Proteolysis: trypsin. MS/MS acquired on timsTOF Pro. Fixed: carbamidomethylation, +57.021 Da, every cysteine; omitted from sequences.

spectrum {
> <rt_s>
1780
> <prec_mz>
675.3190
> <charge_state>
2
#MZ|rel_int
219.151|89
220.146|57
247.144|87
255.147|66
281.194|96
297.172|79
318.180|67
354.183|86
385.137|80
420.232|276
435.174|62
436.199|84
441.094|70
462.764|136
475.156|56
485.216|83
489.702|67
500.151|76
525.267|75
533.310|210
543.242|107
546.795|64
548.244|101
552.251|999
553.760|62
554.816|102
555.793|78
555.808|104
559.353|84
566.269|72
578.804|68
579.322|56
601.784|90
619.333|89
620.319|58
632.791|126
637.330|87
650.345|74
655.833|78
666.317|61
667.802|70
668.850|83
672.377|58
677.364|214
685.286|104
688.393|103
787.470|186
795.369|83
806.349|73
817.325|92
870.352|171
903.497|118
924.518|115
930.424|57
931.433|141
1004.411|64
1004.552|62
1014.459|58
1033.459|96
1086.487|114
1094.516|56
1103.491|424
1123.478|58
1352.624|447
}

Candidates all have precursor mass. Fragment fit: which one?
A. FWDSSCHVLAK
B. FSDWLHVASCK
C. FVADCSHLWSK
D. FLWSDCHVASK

C, that is, FVADCSHLWSK.

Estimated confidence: secure, 99%
Fragment ions:
* 219.151 = a2
* 247.144 = b2
* 318.180 = b3
* 420.232 = y3
* 533.310 = y4
* 543.242 = y9-H2O^2
* 552.251 = y9^2
* 601.784 = y10^2
* 666.317 = p-H2O^2
* 817.325 = b7
* 930.424 = b8
* 1014.459 = y8-H2O
* 1086.487 = y9-NH3
* 1103.491 = y9